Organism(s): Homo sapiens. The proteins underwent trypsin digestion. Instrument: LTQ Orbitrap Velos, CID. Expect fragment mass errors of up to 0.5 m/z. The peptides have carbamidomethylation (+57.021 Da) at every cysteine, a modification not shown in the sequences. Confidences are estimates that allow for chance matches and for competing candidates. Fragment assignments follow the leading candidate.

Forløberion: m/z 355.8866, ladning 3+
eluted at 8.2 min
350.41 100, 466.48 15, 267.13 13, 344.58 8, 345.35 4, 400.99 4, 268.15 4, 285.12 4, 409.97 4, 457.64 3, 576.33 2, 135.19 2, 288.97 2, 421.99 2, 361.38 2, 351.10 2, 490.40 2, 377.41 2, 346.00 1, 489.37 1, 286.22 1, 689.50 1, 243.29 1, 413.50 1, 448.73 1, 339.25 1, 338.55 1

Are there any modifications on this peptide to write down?
Yes, modified as follows: a heavy SILAC label on K1 and a heavy SILAC label on K9.

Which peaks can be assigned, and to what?
m/z 489.37: y4
m/z 576.33: y5 +S
m/z 689.50: y6 +I
m/z 409.97: y7++ +E
m/z 466.48: y8++ +I
m/z 490.40: b4
m/z 400.99: y7-H2O++

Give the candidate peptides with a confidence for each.
K(+6)IEISQHAK(+6) (0.99)

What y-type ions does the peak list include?
y4, y5, y6, y7 and y8.

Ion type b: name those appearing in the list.
b4.